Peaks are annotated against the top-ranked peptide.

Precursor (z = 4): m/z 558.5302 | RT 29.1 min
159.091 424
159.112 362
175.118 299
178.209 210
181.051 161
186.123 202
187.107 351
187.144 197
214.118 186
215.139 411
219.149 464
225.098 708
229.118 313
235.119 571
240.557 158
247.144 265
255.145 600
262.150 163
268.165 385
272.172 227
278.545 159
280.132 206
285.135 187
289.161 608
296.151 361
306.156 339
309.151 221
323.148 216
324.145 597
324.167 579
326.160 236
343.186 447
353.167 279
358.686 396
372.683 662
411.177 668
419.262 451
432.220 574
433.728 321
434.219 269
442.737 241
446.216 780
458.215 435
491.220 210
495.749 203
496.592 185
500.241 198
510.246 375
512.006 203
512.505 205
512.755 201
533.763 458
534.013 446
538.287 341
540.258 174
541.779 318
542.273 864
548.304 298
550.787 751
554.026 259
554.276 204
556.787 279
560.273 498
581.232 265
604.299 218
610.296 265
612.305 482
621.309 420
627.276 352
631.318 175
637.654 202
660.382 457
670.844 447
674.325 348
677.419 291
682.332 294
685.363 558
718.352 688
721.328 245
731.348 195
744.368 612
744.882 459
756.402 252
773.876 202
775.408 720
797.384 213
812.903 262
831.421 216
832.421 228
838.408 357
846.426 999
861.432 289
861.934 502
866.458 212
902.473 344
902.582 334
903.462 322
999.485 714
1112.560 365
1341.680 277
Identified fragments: 419.262 y4, 548.304 y5 +E, 685.363 y6 +H, 343.186 y6^2, 756.402 y7 +A, 442.737 y8^2 +Q, 999.485 y9 +D, 500.241 y9^2, 1112.560 y10 +I, 556.787 y10^2, 621.309 y11^2 +E, 670.844 y12^2 +V, 496.592 y13^3 +F, 812.903 y14^2 +H, 542.273 y14^3, 861.432 y15^2 +P, 682.332 y17^3 +HW, 512.006 y17^4, 533.763 y18^4 +S, 187.107 b2 +VS, 324.167 b3 +H, 510.246 b4 +W, 372.683 b6^2 +PH, 446.216 b7^2 +F, 495.749 b8^2 +V, 560.273 b9^2 +E, 674.325 b11^2 +ID, 773.876 b13^2 +QA, 866.458 y8-H2O, 433.728 y8-H2O^2, 434.219 y8-NH3^2, 612.305 y11-H2O^2, 306.156 b3-H2O, 159.112 a2, 554.026 precursor-H2O^4, 554.276 precursor-NH3^4, 744.368 precursor^3, 411.177 int SHW, 610.296 int PHFVE, 159.091 imm W, 534.013 y18^4 iso1, 861.934 y15^2 iso1
Shortlist: {"VSHWPHFVEIDQAHESGKK": "99%"}
Modified residues: none | Backbone bonds with an ion: 15 of 18 | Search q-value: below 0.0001 | Taxon: Flavobacterium johnsoniae | Neutral mass: 2230.092 Da | Order not fixed by the main ion series: S16-K19

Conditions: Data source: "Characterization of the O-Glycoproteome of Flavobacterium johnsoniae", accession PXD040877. The sample was prepared from Flavobacterium johnsoniae UW101. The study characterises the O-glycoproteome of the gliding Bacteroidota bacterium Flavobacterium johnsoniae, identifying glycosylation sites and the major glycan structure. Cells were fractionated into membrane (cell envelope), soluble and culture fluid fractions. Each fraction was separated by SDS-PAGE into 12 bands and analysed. Conditions of this sample: strain: UW101; extract: SDS-PAGE gel bands, trypsin digest. Protease for the digest: trypsin. Mass spectrometer used: Orbitrap Fusion Lumos.